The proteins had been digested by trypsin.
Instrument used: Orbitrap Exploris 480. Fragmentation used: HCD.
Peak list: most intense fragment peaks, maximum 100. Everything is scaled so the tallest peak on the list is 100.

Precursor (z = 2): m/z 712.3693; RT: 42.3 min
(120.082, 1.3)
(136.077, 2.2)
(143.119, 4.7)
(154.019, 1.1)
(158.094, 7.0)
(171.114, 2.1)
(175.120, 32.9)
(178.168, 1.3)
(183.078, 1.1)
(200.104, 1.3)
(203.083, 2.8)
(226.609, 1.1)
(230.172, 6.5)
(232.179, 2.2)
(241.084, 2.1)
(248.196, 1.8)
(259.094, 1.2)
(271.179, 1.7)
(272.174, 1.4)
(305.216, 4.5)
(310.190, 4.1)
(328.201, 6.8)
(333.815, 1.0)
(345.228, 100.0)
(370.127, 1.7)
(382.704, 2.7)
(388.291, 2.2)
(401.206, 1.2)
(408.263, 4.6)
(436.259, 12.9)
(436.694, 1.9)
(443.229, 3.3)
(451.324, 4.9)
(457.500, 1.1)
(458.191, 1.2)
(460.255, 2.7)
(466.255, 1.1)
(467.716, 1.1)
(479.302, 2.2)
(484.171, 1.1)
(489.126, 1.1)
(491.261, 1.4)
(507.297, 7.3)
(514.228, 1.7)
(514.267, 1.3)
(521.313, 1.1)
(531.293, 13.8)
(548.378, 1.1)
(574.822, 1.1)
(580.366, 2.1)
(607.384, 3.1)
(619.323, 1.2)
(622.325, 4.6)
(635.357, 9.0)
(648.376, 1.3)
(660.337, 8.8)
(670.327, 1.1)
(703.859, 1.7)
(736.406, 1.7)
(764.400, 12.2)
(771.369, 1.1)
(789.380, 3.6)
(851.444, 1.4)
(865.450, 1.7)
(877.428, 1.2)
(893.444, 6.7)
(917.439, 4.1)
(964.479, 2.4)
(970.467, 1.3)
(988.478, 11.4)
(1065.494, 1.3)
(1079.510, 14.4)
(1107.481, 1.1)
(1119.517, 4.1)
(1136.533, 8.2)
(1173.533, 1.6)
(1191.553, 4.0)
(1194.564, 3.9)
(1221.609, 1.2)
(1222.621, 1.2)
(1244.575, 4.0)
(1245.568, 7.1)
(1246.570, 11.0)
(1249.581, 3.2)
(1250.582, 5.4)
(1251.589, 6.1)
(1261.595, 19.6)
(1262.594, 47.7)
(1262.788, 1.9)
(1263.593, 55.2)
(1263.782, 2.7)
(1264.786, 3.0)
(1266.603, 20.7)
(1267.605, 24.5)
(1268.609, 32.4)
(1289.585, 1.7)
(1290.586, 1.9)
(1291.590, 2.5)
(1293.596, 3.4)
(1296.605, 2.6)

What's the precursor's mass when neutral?
The calculation (m/z − 1.00728) × 2 returns 1422.724 Da.

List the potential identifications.
(+304.21)-MAQEEADGIR
Assignment confidence: 99%

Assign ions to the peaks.
143.12 = int GI-CO, 158.09 = y_1-NH3+, 171.11 = int GI, 175.12 = y_1+, 200.10 = int AQ, 241.08 = int EE-H2O, 259.09 = int EE, 271.18 = y_2-NH3+, 305.22 = cleaved tag, 328.20 = y_3-NH3+, 345.23 = y_3+, 408.26 = a_1+, 436.26 = b_1+, 443.23 = y_4-NH3+, 458.19 = int AQEE, 460.26 = y_4+, 479.30 = a_2+, 507.30 = b_2+, 514.27 = y_5-NH3+, 531.29 = y_5+, 635.36 = b_3+, 660.34 = y_6+, 703.86 = prec-NH3++, 736.41 = a_4+, 764.40 = b_4+, 771.37 = y_7-H2O+, 789.38 = y_7+, 865.45 = a_5+, 893.44 = b_5+, 917.44 = y_8+, 964.48 = b_6+, 970.47 = y_9-H2O+, 988.48 = y_9+, 1079.51 = b_7+, 1136.53 = b_8+

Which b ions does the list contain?
b1, b2, b3, b4, b5, b6, b7 and b8.

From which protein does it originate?
Sorting nexin-33 (Snx33, Q4VAA7), residues 508 to 517.

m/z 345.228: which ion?
Assignment for m/z 345.228: y_3+, i.e. the last 3 residues (GIR), charge 1+.

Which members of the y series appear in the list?
y1, y3, y4, y5, y6, y7, y8 and y9.